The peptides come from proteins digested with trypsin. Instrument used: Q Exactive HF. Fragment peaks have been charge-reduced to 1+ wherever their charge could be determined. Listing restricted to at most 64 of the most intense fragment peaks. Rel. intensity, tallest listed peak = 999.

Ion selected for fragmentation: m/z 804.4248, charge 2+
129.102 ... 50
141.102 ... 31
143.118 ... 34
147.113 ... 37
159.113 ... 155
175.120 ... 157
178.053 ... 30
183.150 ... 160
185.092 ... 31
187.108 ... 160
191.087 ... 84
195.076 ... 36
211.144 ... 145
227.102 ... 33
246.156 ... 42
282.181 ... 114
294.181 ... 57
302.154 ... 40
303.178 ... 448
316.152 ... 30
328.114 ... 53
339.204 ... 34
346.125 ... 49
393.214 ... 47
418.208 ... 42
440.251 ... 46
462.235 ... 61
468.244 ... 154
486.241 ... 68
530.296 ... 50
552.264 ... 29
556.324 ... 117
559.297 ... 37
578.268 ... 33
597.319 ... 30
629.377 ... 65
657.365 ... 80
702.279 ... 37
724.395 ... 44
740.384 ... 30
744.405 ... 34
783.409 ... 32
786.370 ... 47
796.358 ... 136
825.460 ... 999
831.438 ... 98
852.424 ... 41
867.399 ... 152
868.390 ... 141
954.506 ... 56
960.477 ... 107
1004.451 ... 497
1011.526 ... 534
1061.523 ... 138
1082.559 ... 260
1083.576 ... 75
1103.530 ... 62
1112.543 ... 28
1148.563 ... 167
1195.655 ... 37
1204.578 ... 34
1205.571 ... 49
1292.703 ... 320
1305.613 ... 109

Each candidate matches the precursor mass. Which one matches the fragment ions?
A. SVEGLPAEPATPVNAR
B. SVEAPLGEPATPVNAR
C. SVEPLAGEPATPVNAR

SVEPLAGEPATPVNAR (C). Per candidate, the matched b and y ions number 9 for A, 11 for B and 13 for C.

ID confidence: very strong, 99%
Interpreted peaks: 159.11 -> a2, 175.12 -> y1, 183.15 -> internal PL-28, 187.11 -> b2, 211.14 -> internal PL, 227.10 -> internal EP, 246.16 -> y2, 282.18 -> internal PLA, 316.15 -> b3, 339.20 -> internal PLAG, 468.24 -> internal PLAGE, 556.32 -> y5, 597.32 -> b6, 657.37 -> y6, 825.46 -> y8, 954.51 -> y9, 1011.53 -> y10, 1082.56 -> y11, 1195.66 -> y12, 1292.70 -> y13